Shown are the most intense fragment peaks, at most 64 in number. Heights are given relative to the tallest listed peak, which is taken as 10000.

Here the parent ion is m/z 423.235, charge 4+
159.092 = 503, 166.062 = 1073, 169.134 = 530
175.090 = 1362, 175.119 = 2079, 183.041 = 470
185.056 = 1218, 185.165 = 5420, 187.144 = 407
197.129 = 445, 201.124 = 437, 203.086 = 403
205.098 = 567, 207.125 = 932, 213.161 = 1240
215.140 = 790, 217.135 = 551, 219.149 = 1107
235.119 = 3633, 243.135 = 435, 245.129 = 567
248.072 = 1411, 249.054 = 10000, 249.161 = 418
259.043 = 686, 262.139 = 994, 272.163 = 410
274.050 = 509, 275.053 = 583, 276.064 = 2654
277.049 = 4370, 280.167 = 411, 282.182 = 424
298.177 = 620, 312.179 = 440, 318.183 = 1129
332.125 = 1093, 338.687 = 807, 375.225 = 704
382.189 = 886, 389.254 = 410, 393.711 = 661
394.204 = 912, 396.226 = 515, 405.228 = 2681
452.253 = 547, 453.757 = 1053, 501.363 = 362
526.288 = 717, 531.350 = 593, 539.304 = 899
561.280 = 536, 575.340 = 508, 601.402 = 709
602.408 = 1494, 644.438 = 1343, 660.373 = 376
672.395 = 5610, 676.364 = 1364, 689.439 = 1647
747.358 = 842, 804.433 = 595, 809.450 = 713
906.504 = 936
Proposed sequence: FGLVQELVQHNLHR (90%)
Modified residues: none
Intensity explained: 12%
Backbone bonds with an ion: 8 of 13
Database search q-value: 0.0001
Residues whose order the peaks leave open: F1-G2, V4-L7, N11-L12
Marked peaks:
159.092 = 503 = ?, 166.062 = 1073 = ?, 169.134 = 530 = ?
175.090 = 1362 = ?, 175.119 = 2079 = y1, 183.041 = 470 = ?
185.056 = 1218 = ?, 185.165 = 5420 = ?, 187.144 = 407 = ?
197.129 = 445 = ?, 201.124 = 437 = ?, 203.086 = 403 = ?
205.098 = 567 = b2, 207.125 = 932 = ?, 213.161 = 1240 = ?
215.140 = 790 = ?, 217.135 = 551 = ?, 219.149 = 1107 = ?
235.119 = 3633 = ?, 243.135 = 435 = ?, 245.129 = 567 = ?
248.072 = 1411 = ?, 249.054 = 10000 = ?, 249.161 = 418 = ?
259.043 = 686 = ?, 262.139 = 994 = ?, 272.163 = 410 = ?
274.050 = 509 = ?, 275.053 = 583 = ?, 276.064 = 2654 = ?
277.049 = 4370 = ?, 280.167 = 411 = ?, 282.182 = 424 = ?
298.177 = 620 = ?, 312.179 = 440 = y2, 318.183 = 1129 = b3
332.125 = 1093 = ?, 338.687 = 807 = y5++, 375.225 = 704 = ?
382.189 = 886 = ?, 389.254 = 410 = ?, 393.711 = 661 = ?
394.204 = 912 = y6-NH3++, 396.226 = 515 = ?, 405.228 = 2681 = ?
452.253 = 547 = y7++, 453.757 = 1053 = ?, 501.363 = 362 = ?
526.288 = 717 = ?, 531.350 = 593 = ?, 539.304 = 899 = y4
561.280 = 536 = ?, 575.340 = 508 = ?, 601.402 = 709 = ?
602.408 = 1494 = ?, 644.438 = 1343 = ?, 660.373 = 376 = ?
672.395 = 5610 = ?, 676.364 = 1364 = y5, 689.439 = 1647 = ?
747.358 = 842 = ?, 804.433 = 595 = y6, 809.450 = 713 = ?
906.504 = 936 = ?

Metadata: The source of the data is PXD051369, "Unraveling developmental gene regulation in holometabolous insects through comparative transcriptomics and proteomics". The sample material stems from Bombyx mori. Developmental time course of the silkworm Bombyx mori covering egg, larval, pupal and adult stages, profiled by paired proteomics and 3' RNA-seq from the same whole-animal samples. Five pooled replicates per timepoint were measured by label-free single-shot proteomics to characterise stage-specific protein dynamics and compare them with transcripts and with Drosophila melanogaster. The digesting enzyme was trypsin. Recorded with HCD fragmentation (instrument: Orbitrap Exploris 480).